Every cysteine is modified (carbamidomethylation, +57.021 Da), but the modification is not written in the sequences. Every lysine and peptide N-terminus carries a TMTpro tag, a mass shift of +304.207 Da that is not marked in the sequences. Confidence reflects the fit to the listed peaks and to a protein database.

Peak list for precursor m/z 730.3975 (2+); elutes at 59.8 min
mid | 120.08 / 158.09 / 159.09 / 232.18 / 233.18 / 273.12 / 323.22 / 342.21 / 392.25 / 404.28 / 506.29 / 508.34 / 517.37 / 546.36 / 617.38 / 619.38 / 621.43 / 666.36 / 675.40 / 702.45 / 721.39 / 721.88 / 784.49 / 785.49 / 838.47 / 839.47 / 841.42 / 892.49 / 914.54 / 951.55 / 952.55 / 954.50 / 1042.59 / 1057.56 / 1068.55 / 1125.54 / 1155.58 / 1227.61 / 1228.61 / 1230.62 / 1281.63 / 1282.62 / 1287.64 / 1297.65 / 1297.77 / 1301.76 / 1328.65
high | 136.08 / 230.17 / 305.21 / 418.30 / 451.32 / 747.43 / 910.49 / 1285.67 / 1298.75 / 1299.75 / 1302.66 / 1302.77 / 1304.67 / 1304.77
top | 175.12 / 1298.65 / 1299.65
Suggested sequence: SNIQYFLDR (high, 99%)
Molecular formula: C60[13C]7H103N15[15N]2O19; Error: +0.9 ppm; Bonds covered: 7 of 8; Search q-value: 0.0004; Protein match: [Pyruvate dehydrogenase (acetyl-transferring)] kinase isozyme 3, mitochondrial (Pdk3, Q922H2); Position in protein: 145-153; Order not shown by the fragments: L7-D8
Ions assigned:
120.08 → imm F
136.08 → imm Y
158.09 → y1-NH3
175.12 → y1
273.12 → y2-NH3
305.21 → tag ion
392.25 → b1
506.29 → b2
619.38 → b3
721.39 → precursor-H2O²⁺
721.88 → precursor-NH3²⁺
747.43 → b4
841.42 → y6
892.49 → b5-H2O
910.49 → b5
954.50 → y7
1057.56 → b6
1068.55 → y8
1285.67 → b8

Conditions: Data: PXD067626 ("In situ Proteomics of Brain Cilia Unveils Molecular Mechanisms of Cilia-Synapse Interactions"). The biological source of the sample is Mus musculus. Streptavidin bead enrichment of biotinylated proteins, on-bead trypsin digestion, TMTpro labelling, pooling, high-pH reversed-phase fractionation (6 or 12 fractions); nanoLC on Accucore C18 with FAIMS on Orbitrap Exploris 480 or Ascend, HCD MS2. Recorded for this sample: extract: streptavidin-enriched biotinylated proteins; fraction: fraction 7. Proteolytic enzyme: trypsin. Fragmentation type: HCD.